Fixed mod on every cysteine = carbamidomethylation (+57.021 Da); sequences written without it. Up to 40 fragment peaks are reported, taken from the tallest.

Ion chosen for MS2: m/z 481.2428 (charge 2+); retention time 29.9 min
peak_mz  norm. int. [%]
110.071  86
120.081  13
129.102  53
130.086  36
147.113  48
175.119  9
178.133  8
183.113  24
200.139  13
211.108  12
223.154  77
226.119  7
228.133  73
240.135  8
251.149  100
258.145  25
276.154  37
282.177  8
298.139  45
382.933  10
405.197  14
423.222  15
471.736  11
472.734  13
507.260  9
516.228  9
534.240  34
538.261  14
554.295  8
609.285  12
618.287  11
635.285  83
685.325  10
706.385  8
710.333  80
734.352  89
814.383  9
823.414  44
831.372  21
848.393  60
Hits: {"LNVTEQ[Deamidated]EK": "99%"}
PTMs: deamidation on Q6 | Chemical formula: C40H68N10O17 | Theoretical neutral mass: 960.4764 Da | Precursor error: -5.6 ppm | Bonds covered: 7 of 7 | From protein: Alpha-enolase (ENO1, P06733) | Location: 82-89 | Measured neutral mass: 960.471 Da | Order not fixed by the main ion series: none
Ions assigned:
y1-H2O	129.10
y1-NH3	130.09
y1	147.11
a2	200.14
b2-NH3	211.11
b2	228.13
y2-H2O	258.15
y2	276.15
y3	405.20
precursor-NH3²⁺	472.73
y4-H2O	516.23
y4	534.24
y5	635.29
y6	734.35
y7-NH3	831.37
y7	848.39

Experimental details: organism=Homo sapiens. Proteins were cut into peptides with trypsin. Fragmentation type: HCD.